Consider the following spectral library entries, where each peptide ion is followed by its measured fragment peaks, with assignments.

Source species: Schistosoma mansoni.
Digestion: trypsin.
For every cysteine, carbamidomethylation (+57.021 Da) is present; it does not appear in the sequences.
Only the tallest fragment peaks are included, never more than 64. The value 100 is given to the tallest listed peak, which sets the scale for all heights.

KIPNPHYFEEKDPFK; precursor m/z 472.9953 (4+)
130.0864 50 y1-NH3
130.1057 12
136.0755 86 Y immonium
143.1179 27
147.1127 72 y1
149.0233 20
157.1335 13
159.0918 17
166.0612 14
167.0813 21
169.1334 12
171.1128 14
173.1283 20
175.1189 78
184.1078 14
185.0918 14
187.1441 35
197.1283 22
197.1647 40
199.1803 25
201.1237 45
212.1029 43
215.1384 23
217.1339 50
233.1642 12
235.1194 53
240.1333 15
242.1493 23
244.1651 14
245.1289 25
249.1255 19
251.1498 14
263.1388 27
277.1201 13
283.1448 12
294.1810 39 y2
301.1292 13
315.1759 21
322.1858 15
365.2178 18
391.2346 100 y3
428.2604 75
446.2145 23 internal PNPH
494.2359 14
506.2631 14 y4
508.2687 18
557.3419 21
575.3324 70
601.3723 19
609.2709 12
646.3116 12
685.3690 13
686.3652 27
703.3911 33
733.3940 22
812.3441 19
881.5294 13
915.4561 33
949.4123 21
1039.5105 15 y8
1046.4546 19
1052.5090 15
1202.5684 23 y9
1339.6272 20 y10
Conf.: secure, 99%

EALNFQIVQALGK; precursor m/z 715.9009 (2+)
101.0711 15 Q immonium
102.0549 15 a1
110.0712 31
120.0806 100 F immonium
129.1023 34 y1-H2O
130.0863 14 y1-NH3
136.0757 49
147.1123 24 y1
149.0231 13
155.0813 12
157.1331 9
159.0916 23
165.1018 19
169.1332 12
173.0918 19 a2
173.1283 13
175.1186 34
183.0762 12 b2-H2O
183.1126 8
183.1488 7
197.1280 13
201.0867 30 b2
201.1229 14
204.1341 21 y2
213.0867 13
215.1386 13
228.1339 24
231.0965 12
235.1437 13
241.0808 9
244.1647 20
257.1232 8
259.0914 27
276.0645 14
276.1324 11
296.1599 8 b3-H2O
299.1710 17 internal ALN
308.1051 16
317.2180 11 y3
326.1709 8
332.1232 16
369.2480 11
388.2552 15 y4
412.2547 9 internal IVQA
423.1330 37
451.2280 8
477.2199 7
499.2887 8 y5-NH3
516.3176 9 y5
557.2693 9 b5-H2O
565.2715 8
570.2362 16
615.3831 18 y6
656.3733 8
684.4802 8
728.4674 14 y7
813.3947 13
857.5003 9
909.5859 90
914.5140 13
915.5316 7
1008.6591 7
1029.5701 9
1123.6887 11
Conf.: secure, 99%